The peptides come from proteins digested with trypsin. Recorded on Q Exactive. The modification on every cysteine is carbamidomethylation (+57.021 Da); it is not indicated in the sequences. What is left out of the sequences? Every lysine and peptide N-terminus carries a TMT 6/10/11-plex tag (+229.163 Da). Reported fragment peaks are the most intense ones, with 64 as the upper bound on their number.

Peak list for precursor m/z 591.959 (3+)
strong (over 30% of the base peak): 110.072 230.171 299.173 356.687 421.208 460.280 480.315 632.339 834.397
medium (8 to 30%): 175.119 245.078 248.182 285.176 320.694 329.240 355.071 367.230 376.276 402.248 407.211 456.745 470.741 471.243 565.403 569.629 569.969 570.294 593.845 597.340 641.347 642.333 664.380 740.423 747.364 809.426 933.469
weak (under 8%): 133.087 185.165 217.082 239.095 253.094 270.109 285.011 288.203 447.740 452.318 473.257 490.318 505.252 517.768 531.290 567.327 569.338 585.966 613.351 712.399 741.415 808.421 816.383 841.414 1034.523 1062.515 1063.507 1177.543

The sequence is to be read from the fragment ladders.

Neutral mass 1772.855 Da (precursor m/z 591.959, 3+).

y series from the C-terminal end, starting value H2O + H+ (19.018):
y1 175.119: +156.101 = R
y2 288.203: +113.084 = L/I
y3 402.248: +114.045 = N
y4 531.290: +129.042 = E
y5 632.339: +101.049 = T
y6 747.364: +115.025 = D
y7 834.397: +87.033 = S
y8 933.469: +99.072 = V
y9 1062.515: +129.046 = E
y10 1177.543: +115.028 = D
Difference between MH+ and the last y ion: 596.32 = a gap that this step does not resolve

b ions read from the N-terminal end; the starting point is a proton (1.007):
b1 329.240: +328.233 = V with the terminal +229.16
b2 460.280: +131.040 = M
b3 597.340: +137.060 = H
b5 841.414: +244.074 = a gap that could be D + E, or M(+15.99) + P

The peptide comes out as VMHDEVSDTENIR, calculated mass 1772.857 Da. Caveat: nothing in these steps tells L from I.

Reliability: 99%
Peak annotations: 110.072: H immonium, 175.119: y1, 217.082: int DT, 230.171: tag ion, 245.078: int DE, 253.094: int HD, 288.203: y2, 299.173: b3++, 329.240: b1, 356.687: b4++, 402.248: y3, 421.208: b5++, 460.280: b2, 470.741: b6++, 505.252: b7-H2O++, 531.290: y4, 597.340: b3, 632.339: y5, 747.364: y6, 816.383: y7-H2O, 834.397: y7, 841.414: b5, 933.469: y8, 1062.515: y9, 1177.543: y10